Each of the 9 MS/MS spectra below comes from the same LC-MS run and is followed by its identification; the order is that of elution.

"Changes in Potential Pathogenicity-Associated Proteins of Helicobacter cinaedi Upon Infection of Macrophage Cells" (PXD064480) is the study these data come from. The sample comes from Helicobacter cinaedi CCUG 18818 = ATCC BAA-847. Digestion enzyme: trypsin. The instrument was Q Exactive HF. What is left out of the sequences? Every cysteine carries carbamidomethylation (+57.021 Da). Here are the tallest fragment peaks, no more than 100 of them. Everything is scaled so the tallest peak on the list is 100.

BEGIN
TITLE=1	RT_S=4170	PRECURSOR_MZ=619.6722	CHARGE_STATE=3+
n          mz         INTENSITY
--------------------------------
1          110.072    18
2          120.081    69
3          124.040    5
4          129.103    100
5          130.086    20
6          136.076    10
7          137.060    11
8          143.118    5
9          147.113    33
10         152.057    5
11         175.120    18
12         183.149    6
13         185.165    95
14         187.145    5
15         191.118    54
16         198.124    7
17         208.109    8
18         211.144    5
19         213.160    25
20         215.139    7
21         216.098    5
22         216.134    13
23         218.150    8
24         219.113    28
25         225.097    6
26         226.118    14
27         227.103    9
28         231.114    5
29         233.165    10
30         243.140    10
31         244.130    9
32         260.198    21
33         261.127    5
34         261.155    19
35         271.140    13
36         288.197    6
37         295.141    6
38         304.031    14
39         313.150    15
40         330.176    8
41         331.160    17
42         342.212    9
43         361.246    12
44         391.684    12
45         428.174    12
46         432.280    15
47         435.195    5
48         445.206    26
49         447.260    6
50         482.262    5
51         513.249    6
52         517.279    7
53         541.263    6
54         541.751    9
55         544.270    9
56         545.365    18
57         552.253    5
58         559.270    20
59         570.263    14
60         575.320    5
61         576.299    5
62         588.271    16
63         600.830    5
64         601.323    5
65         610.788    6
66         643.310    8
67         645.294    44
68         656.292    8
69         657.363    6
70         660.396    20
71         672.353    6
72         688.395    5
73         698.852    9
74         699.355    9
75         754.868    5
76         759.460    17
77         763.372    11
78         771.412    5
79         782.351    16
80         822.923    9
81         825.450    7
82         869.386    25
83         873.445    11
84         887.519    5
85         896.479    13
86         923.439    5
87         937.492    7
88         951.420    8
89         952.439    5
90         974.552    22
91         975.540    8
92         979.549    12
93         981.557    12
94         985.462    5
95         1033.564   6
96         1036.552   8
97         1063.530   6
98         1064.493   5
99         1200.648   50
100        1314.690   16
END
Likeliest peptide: IVDSKNPESQVDLATLK, 99%
Molecular formula: C80H137N21O29
Bonds covered: 12 of 16
Labelled peaks:
* 129.103 = y1-H2O
* 130.086 = y1-NH3
* 147.113 = y1
* 185.165 = a2
* 213.160 = b2
* 260.198 = y2
* 313.150 = int DSK-H2O
* 330.176 = int SKN
* 331.160 = int DSK
* 361.246 = y3
* 432.280 = y4
* 445.206 = int DSKN
* 541.263 = b10-NH3++
* 545.365 = y5
* 600.830 = y11++
* 656.292 = int PESQVD
* 657.363 = b6
* 660.396 = y6
* 759.460 = y7
* 822.923 = y15++
* 887.519 = y8
* 974.552 = y9
* 1200.648 = y11
* 1314.690 = y12

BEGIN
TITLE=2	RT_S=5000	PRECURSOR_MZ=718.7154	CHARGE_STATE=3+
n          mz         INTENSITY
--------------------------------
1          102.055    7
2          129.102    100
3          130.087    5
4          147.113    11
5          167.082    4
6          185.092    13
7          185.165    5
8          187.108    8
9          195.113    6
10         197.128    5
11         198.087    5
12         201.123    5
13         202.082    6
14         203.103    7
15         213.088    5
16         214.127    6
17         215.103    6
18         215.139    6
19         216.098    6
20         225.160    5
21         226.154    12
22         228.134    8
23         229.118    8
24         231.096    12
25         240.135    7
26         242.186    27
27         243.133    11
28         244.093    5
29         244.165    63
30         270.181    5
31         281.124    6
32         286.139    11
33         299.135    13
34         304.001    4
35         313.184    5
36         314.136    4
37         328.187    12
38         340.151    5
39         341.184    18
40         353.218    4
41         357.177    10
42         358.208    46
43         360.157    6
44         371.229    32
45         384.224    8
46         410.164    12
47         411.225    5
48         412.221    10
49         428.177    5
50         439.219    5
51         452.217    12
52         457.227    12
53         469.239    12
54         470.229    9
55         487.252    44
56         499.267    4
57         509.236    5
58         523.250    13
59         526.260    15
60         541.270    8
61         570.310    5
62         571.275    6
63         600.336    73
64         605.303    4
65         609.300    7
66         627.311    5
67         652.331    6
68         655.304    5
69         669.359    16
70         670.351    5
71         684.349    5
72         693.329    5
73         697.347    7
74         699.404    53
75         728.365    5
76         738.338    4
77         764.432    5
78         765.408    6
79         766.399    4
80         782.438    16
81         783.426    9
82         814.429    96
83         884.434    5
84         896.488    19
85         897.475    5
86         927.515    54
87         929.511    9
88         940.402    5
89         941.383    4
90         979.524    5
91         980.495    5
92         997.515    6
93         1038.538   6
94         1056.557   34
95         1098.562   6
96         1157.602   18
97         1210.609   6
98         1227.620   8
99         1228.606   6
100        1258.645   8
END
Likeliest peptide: IKEPSNLNTTELDVIENPK, 99%
Molecular formula: C93H156N24O34
Bonds covered: 15 of 18
Labelled peaks:
* 102.055 = imm(E)
* 129.102 = y1-H2O
* 130.087 = y1-NH3
* 147.113 = y1
* 167.082 = int PS-H2O
* 185.092 = int PS
* 187.108 = int DV-CO
* 198.087 = int NT-H2O
* 201.123 = int LD-CO
* 202.082 = int SN
* 203.103 = int TT
* 213.088 = int TE-H2O
* 215.103 = int DV
* 215.139 = int EL-CO
* 216.098 = int NT
* 225.160 = b2-NH3
* 226.154 = y2-H2O
* 228.134 = int NL
* 229.118 = int LD
* 231.096 = int TE
* 242.186 = b2
* 243.133 = int EL
* 244.093 = int EN
* 244.165 = y2
* 281.124 = int PSN-H2O
* 299.135 = int PSN
* 314.136 = int EPS
* 328.187 = int LDV
* 341.184 = y3-NH3
* 353.218 = b3-H2O
* 357.177 = int IEN
* 358.208 = y3
* 371.229 = b3
* 412.221 = int PSNL
* 428.177 = int EPSN
* 457.227 = int ELDV
* 469.239 = y4-H2O
* 470.229 = y4-NH3
* 487.252 = y4
* 499.267 = b9++
* 526.260 = int PSNLN
* 600.336 = y5
* 605.303 = b11-H2O++
* 627.311 = int PSNLNT
* 652.331 = b6-NH3
* 669.359 = b6
* 699.404 = y6
* 728.365 = b13++
* 764.432 = b7-H2O
* 765.408 = b7-NH3
* 782.438 = b7
* 814.429 = y7
* 896.488 = b8
* 927.515 = y8
* 979.524 = b9-H2O
* 980.495 = b9-NH3
* 1038.538 = y9-H2O
* 1056.557 = y9
* 1157.602 = y10
* 1227.620 = b11
* 1258.645 = y11

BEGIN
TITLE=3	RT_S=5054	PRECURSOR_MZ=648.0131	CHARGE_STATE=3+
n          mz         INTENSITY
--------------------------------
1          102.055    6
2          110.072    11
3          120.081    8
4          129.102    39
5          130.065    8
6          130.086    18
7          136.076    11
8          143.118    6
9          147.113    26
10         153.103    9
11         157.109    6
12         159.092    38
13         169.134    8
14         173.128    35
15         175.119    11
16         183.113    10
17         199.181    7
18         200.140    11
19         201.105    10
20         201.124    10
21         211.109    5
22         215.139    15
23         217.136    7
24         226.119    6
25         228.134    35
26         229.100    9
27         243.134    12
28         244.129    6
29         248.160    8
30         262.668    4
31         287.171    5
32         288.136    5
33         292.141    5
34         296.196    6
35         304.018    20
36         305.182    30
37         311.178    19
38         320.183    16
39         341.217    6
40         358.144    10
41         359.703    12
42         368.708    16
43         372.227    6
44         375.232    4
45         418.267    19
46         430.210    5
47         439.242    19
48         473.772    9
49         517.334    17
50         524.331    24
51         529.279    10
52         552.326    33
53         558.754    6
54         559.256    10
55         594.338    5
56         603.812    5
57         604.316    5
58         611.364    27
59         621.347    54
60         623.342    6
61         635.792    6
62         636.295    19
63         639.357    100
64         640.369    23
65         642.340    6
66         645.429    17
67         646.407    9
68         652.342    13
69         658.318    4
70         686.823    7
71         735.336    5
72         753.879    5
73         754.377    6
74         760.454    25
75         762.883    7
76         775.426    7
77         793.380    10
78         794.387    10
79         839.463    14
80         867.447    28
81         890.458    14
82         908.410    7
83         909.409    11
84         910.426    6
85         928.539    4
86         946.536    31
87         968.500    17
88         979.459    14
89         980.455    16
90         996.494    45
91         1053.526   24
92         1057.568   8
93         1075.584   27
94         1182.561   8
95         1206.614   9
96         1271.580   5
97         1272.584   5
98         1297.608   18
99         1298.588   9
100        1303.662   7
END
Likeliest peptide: RPAGGISPMEWDKVIGTK, 99%
Molecular formula: C86H140N24O25S
Bonds covered: 13 of 17
Labelled peaks:
* 102.055 = imm(E)
* 129.102 = y1-H2O
* 130.086 = y1-NH3
* 147.113 = y1
* 159.092 = imm(W)
* 201.105 = int PM-CO
* 201.124 = y4-NH3++
* 226.119 = int PAG
* 228.134 = int GGI
* 229.100 = int PM
* 244.129 = int DK
* 248.160 = y2
* 287.171 = y3-H2O
* 305.182 = y3
* 311.178 = b7-H2O++
* 320.183 = b7++
* 358.144 = int PME
* 359.703 = b8-H2O++
* 368.708 = b8++
* 418.267 = y4
* 430.210 = int WDK
* 439.242 = b5
* 473.772 = y8++
* 517.334 = y5
* 524.331 = a6
* 529.279 = int WDKV
* 552.326 = b6
* 603.812 = y10++
* 604.316 = y10++ isotope
* 611.364 = a7
* 621.347 = b7-H2O
* 639.357 = b7
* 642.340 = p-NH3+++
* 645.429 = y6
* 652.342 = y11++
* 753.879 = b14-H2O++
* 754.377 = b14-NH3++
* 760.454 = y7
* 762.883 = b14++
* 867.447 = b9
* 946.536 = y8
* 968.500 = a10
* 979.459 = b10-NH3
* 980.455 = b10-NH3 isotope
* 996.494 = b10
* 1057.568 = y9-H2O
* 1075.584 = y9
* 1182.561 = b11
* 1206.614 = y10
* 1297.608 = b12
* 1303.662 = y11

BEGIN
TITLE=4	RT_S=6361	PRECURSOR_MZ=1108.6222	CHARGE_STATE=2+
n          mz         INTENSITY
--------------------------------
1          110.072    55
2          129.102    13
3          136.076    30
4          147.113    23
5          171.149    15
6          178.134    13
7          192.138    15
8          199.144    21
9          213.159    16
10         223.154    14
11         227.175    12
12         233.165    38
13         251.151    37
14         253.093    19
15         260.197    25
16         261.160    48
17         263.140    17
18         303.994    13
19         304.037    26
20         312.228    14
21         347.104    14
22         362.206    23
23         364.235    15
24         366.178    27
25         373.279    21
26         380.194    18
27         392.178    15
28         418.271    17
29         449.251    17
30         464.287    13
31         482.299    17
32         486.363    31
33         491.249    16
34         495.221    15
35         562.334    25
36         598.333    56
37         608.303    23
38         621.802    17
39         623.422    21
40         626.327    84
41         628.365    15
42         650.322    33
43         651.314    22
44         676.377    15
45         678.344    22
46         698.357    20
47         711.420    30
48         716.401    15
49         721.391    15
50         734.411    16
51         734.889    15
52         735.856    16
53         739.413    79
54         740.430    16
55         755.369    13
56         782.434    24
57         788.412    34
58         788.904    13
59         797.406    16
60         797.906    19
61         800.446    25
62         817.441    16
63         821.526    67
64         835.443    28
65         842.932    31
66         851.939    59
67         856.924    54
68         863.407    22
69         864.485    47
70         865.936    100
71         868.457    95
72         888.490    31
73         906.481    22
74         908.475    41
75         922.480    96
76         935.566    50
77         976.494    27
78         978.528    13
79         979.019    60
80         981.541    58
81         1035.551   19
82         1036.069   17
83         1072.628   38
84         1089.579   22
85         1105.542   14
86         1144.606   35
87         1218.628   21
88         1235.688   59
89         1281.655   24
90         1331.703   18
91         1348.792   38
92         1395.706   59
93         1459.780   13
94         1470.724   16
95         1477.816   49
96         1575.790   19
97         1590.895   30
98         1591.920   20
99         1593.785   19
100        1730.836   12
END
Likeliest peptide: LFIDHLEIYHNPTHLILK, 90%
Molecular formula: C106H162N26O26
Bonds covered: 14 of 17
Labelled peaks:
* 110.072 = imm(H)
* 129.102 = y1-H2O
* 136.076 = imm(Y)
* 147.113 = y1
* 223.154 = int HL-CO
* 227.175 = int LI
* 233.165 = a2
* 251.151 = int HL
* 253.093 = int DH
* 260.197 = y2
* 261.160 = b2
* 364.235 = int HLI
* 366.178 = int IDH
* 373.279 = y3
* 380.194 = int HLE
* 449.251 = int PTHL
* 486.363 = y4
* 495.221 = int DHLE
* 562.334 = int PTHLI
* 598.333 = a5
* 623.422 = y5
* 626.327 = b5
* 698.357 = b11++
* 711.420 = a6
* 739.413 = b6
* 788.412 = b13-H2O++
* 788.904 = b13-NH3++
* 797.406 = b13++
* 797.906 = b13++ isotope
* 821.526 = y7
* 856.924 = b14-H2O++
* 864.485 = y14++
* 865.936 = b14++
* 868.457 = b7
* 922.480 = b15++
* 935.566 = y8
* 978.528 = y16++
* 979.019 = b16++
* 981.541 = b8
* 1035.551 = b17++
* 1072.628 = y9
* 1144.606 = b9
* 1235.688 = y10
* 1281.655 = b10
* 1348.792 = y11
* 1395.706 = b11
* 1477.816 = y12
* 1575.790 = b13-H2O
* 1590.895 = y13
* 1593.785 = b13

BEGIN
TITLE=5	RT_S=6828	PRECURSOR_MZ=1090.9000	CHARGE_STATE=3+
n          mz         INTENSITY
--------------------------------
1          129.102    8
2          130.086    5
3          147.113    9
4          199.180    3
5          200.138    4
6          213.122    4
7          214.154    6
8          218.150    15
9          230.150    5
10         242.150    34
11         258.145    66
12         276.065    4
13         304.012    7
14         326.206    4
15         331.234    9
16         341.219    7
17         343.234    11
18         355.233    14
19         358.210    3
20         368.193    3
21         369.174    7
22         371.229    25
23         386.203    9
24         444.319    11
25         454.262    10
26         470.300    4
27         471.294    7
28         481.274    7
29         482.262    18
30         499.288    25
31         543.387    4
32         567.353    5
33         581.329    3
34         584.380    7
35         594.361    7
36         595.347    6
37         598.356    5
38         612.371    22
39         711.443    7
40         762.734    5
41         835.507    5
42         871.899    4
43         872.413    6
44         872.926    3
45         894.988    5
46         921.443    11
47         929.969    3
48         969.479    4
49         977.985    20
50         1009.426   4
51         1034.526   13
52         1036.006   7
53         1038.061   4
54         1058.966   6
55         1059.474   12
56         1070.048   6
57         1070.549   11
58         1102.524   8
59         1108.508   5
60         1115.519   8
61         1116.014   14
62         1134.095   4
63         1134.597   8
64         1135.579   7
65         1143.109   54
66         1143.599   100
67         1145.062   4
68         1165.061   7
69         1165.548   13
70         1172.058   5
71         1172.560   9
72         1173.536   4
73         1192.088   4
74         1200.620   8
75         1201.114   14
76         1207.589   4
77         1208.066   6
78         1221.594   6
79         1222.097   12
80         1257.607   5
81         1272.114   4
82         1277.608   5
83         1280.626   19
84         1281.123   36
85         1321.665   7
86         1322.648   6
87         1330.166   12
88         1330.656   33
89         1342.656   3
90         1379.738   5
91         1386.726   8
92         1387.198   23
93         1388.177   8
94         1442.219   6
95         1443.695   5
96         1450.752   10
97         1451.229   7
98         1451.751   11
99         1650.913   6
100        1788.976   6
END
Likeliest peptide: SGIIQLVCDPNSQAHSIASSVRDEYVLIAK, 99%
Molecular formula: C141H232N40O47S
Bonds covered: 14 of 29
Labelled peaks:
* 129.102 = y1-H2O
* 130.086 = y1-NH3
* 147.113 = y1
* 200.138 = y2-H2O
* 218.150 = y2
* 230.150 = a3
* 258.145 = b3
* 331.234 = y3
* 341.219 = int QLV
* 343.234 = a4
* 355.233 = int IIQ
* 371.229 = b4
* 444.319 = y4
* 471.294 = a5
* 481.274 = b5-H2O
* 482.262 = b5-NH3
* 499.288 = b5
* 543.387 = y5
* 584.380 = a6
* 594.361 = b6-H2O
* 595.347 = b6-NH3
* 612.371 = b6
* 711.443 = b7
* 969.479 = b9-NH3
* 1134.095 = y21-H2O++
* 1134.597 = y21-NH3++
* 1143.109 = y21++
* 1192.088 = y22-NH3++
* 1200.620 = y22++
* 1201.114 = y22++ isotope
* 1272.114 = y23-NH3++
* 1280.626 = y23++
* 1281.123 = y23++ isotope
* 1321.665 = y24-NH3++
* 1330.166 = y24++
* 1379.738 = y12
* 1386.726 = y25++
* 1442.219 = y26-NH3++
* 1450.752 = y26++
* 1650.913 = y15

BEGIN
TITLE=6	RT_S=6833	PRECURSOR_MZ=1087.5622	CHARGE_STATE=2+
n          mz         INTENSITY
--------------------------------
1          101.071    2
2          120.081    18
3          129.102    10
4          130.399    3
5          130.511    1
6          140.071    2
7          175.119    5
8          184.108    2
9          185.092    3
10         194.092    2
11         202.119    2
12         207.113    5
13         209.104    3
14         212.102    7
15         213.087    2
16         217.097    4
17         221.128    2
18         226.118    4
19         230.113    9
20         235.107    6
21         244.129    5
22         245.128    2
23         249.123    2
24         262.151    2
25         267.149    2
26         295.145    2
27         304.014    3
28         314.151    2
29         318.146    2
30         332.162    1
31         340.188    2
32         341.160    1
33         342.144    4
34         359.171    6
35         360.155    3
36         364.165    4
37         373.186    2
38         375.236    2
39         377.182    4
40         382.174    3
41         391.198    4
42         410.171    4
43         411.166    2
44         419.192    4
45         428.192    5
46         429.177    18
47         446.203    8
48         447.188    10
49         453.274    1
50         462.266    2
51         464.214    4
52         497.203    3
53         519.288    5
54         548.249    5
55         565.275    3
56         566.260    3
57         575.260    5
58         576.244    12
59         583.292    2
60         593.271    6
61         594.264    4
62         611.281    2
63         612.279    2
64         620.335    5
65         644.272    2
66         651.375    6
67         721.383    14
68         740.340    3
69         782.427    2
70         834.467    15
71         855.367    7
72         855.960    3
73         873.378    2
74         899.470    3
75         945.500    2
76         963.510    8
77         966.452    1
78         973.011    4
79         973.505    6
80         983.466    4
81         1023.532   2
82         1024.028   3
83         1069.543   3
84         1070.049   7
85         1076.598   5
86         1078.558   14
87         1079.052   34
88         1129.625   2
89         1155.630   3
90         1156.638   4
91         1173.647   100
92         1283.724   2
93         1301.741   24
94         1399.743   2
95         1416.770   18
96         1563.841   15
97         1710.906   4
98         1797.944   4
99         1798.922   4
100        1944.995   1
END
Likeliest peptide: QTFSFFDKPLEITTGSLSR, 99%
Molecular formula: C99H152N24O31
Bonds covered: 18 of 18
Labelled peaks:
* 101.071 = a1
* 120.081 = imm(F)
* 175.119 = y1
* 202.119 = a2
* 207.113 = int FS-CO
* 212.102 = b2-H2O
* 213.087 = b2-NH3
* 217.097 = int FS-H2O
* 221.128 = int TF-CO
* 230.113 = b2
* 235.107 = int FS
* 244.129 = int DK
* 249.123 = int TF
* 262.151 = y2
* 267.149 = int FF-CO
* 295.145 = int FF
* 340.188 = int PLE
* 359.171 = b3-H2O
* 360.155 = b3-NH3
* 364.165 = int FSF-H2O
* 375.236 = y3
* 377.182 = b3
* 382.174 = int FSF
* 391.198 = int FDK
* 410.171 = int FFD
* 446.203 = b4-H2O
* 447.188 = b4-NH3
* 453.274 = int PLEI
* 462.266 = y4
* 464.214 = b4
* 497.203 = int SFFD
* 519.288 = y5
* 583.292 = a5
* 593.271 = b5-H2O
* 611.281 = b5
* 620.335 = y6
* 651.375 = y12++
* 721.383 = y7
* 740.340 = b6-H2O
* 782.427 = y14++
* 834.467 = y8
* 855.367 = b7-H2O
* 855.960 = y15++
* 873.378 = b7
* 899.470 = y16++
* 945.500 = y9-H2O
* 963.510 = y9
* 973.011 = y17++
* 973.505 = y17++ isotope
* 983.466 = b8-H2O
* 1023.532 = y18++
* 1024.028 = y18++ isotope
* 1076.598 = y10
* 1078.558 = p-H2O++
* 1079.052 = p-NH3++
* 1155.630 = y11-H2O
* 1156.638 = y11-H2O isotope
* 1173.647 = y11
* 1283.724 = y12-H2O
* 1301.741 = y12
* 1399.743 = y13-NH3
* 1416.770 = y13
* 1563.841 = y14
* 1710.906 = y15
* 1797.944 = y16
* 1944.995 = y17

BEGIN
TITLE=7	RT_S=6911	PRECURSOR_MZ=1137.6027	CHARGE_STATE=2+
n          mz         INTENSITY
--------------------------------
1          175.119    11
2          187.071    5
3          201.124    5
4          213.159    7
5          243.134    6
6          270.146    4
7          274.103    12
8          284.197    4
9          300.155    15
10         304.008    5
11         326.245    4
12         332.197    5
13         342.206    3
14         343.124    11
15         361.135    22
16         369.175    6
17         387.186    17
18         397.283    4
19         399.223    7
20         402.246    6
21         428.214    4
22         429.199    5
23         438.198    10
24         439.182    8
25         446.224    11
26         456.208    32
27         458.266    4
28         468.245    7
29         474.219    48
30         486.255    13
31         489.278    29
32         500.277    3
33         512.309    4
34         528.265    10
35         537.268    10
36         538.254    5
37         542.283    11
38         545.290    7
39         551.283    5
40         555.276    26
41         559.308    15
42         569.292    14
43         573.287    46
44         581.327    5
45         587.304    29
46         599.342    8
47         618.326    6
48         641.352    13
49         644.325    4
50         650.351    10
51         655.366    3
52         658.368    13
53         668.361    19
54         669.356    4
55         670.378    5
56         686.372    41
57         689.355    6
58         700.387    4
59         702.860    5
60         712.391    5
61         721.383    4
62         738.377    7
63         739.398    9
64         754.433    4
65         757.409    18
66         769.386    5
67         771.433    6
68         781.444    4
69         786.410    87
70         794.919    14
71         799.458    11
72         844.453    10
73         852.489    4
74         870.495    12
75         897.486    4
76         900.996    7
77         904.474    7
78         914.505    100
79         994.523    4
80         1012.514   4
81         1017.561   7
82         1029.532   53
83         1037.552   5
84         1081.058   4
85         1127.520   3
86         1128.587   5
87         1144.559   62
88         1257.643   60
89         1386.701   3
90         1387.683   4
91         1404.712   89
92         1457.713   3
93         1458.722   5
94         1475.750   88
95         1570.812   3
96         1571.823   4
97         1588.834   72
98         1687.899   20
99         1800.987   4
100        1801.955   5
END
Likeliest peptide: ISSGELVLAFIDDKPAESGGIR, 99%
Molecular formula: C100H164N26O34
Bonds covered: 17 of 21
Labelled peaks:
* 175.119 = y1
* 187.071 = int GE
* 201.124 = b2
* 213.159 = int LV
* 243.134 = int EL
* 270.146 = b3-H2O
* 274.103 = int SGE
* 284.197 = int VLA
* 300.155 = int GEL
* 326.245 = int LVL
* 332.197 = int LAF
* 361.135 = int SSGE
* 387.186 = int SGEL
* 397.283 = int LVLA
* 399.223 = int GELV
* 402.246 = y4
* 446.224 = a5
* 456.208 = b5-H2O
* 474.219 = b5
* 489.278 = y5
* 559.308 = a6
* 569.292 = b6-H2O
* 587.304 = b6
* 618.326 = y6
* 668.361 = b7-H2O
* 686.372 = b7
* 689.355 = y7
* 702.860 = y13++
* 738.377 = y14++
* 769.386 = y8-NH3
* 781.444 = b8-H2O
* 786.410 = y8
* 794.919 = y15++
* 799.458 = b8
* 844.453 = y16++
* 852.489 = b9-H2O
* 870.495 = b9
* 897.486 = y9-NH3
* 900.996 = y17++
* 914.505 = y9
* 1012.514 = y10-NH3
* 1017.561 = b10
* 1029.532 = y10
* 1037.552 = y20++
* 1081.058 = y21++
* 1128.587 = p-H2O++
* 1144.559 = y11
* 1257.643 = y12
* 1386.701 = y13-H2O
* 1387.683 = y13-NH3
* 1404.712 = y13
* 1458.722 = y14-NH3
* 1475.750 = y14
* 1570.812 = y15-H2O
* 1571.823 = y15-H2O isotope
* 1588.834 = y15
* 1687.899 = y16
* 1800.987 = y17

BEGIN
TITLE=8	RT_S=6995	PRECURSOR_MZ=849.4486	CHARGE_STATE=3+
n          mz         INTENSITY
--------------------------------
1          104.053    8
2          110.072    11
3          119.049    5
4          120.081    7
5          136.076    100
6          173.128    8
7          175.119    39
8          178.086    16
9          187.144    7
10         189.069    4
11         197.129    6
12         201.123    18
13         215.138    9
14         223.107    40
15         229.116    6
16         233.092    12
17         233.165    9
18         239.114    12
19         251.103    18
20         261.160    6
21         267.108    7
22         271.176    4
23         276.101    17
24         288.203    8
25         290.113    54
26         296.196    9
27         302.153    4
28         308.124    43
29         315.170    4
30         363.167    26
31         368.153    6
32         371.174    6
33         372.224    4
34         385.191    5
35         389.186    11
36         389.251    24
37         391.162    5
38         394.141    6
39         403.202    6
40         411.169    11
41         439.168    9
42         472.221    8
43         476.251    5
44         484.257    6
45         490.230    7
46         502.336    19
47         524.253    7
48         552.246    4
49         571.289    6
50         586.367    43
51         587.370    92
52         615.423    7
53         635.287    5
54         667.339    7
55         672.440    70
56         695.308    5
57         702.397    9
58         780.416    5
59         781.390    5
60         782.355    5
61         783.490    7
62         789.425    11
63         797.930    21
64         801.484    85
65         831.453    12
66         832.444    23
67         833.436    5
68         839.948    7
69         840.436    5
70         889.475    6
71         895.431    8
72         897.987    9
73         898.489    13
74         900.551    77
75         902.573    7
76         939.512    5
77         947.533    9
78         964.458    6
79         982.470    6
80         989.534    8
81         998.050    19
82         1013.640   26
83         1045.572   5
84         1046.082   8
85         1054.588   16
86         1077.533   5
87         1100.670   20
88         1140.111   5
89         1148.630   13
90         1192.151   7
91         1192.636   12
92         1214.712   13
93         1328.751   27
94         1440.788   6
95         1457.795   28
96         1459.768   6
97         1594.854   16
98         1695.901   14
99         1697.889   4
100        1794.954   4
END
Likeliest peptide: YSGMLTVVTHENNSLVEGLITIR, 99%
Molecular formula: C111H184N30O36S
Bonds covered: 20 of 22
Labelled peaks:
* 104.053 = imm(M)
* 110.072 = imm(H)
* 136.076 = imm(Y)
* 173.128 = int TV-CO
* 175.119 = y1
* 187.144 = int LT-CO
* 189.069 = int GM
* 197.129 = int LT-H2O
* 201.123 = int TV
* 215.138 = int LT
* 223.107 = a2
* 229.116 = int VE
* 233.092 = b2-H2O
* 239.114 = int TH
* 251.103 = b2
* 267.108 = int HE
* 271.176 = y2-NH3
* 276.101 = int SGM
* 288.203 = y2
* 290.113 = b3-H2O
* 302.153 = int GML
* 308.124 = b3
* 368.153 = int THE
* 372.224 = y3-NH3
* 389.186 = int SGML
* 389.251 = y3
* 403.202 = int GMLT
* 411.169 = a4
* 439.168 = b4
* 502.336 = y4
* 524.253 = a5
* 552.246 = b5
* 615.423 = y5
* 635.287 = b6-H2O
* 672.440 = y6
* 789.425 = y14-NH3++
* 797.930 = y14++
* 801.484 = y7
* 839.948 = y15-NH3++
* 889.475 = y16-NH3++
* 897.987 = y16++
* 898.489 = y16++ isotope
* 900.551 = y8
* 989.534 = y18-NH3++
* 998.050 = y18++
* 1013.640 = y9
* 1046.082 = y19-NH3++
* 1054.588 = y19++
* 1100.670 = y10
* 1140.111 = y21-NH3++
* 1148.630 = y21++
* 1214.712 = y11
* 1328.751 = y12
* 1457.795 = y13
* 1594.854 = y14
* 1695.901 = y15

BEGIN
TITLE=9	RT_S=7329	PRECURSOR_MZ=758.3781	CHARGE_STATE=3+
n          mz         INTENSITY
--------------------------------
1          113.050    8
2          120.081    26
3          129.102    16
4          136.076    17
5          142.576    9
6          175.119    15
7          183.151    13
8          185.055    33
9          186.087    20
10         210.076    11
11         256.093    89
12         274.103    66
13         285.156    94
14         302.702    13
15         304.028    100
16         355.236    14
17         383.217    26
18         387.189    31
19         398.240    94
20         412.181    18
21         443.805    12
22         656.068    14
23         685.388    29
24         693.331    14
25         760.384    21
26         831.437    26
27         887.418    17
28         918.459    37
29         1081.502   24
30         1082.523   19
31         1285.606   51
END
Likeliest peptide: DSALIGQFGVGFYSAFMVAHR, 90%
Molecular formula: C105H153N27O28S
Bonds covered: 9 of 20
Labelled peaks:
* 120.081 = imm(F)
* 136.076 = imm(Y)
* 175.119 = y1
* 185.055 = b2-H2O
* 186.087 = int GQ
* 256.093 = b3-H2O
* 274.103 = b3
* 355.236 = int ALIG
* 383.217 = y3
* 387.189 = b4
* 760.384 = y6
* 831.437 = y7
* 887.418 = y16++
* 918.459 = y8
* 1285.606 = y11